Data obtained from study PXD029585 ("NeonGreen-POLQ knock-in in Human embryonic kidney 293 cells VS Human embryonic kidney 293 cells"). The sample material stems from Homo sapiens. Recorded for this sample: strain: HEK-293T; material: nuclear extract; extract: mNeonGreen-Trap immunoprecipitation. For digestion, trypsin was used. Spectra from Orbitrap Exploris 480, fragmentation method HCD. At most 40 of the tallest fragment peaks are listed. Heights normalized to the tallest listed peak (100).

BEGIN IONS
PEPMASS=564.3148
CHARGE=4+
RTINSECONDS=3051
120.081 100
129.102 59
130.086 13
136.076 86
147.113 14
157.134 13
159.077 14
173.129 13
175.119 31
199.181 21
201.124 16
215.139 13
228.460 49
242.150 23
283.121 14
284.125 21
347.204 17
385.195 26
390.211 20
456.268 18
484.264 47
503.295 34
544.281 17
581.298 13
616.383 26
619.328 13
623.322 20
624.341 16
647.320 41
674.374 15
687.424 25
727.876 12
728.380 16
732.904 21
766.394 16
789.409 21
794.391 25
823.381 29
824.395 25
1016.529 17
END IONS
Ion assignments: y1 +R 175.12, y3 +QS 390.21, y4 +L 503.30, y5 +L 616.38, y6 +A 687.42, b13++ 727.88, y8-H2O++ 456.27, b13++ isotope 728.38
Peptide: KSLETEHKALTSEIALLQSR
Confidence: highly likely
Other contenders: none
Monoisotopic mass: 2253.2329 Da
Precursor mass error: -1.2 ppm
Bond coverage: 6 of 19
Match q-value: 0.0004
Measured neutral mass: 2253.230 Da
Order taken from the database: K1-E13, Q18-S19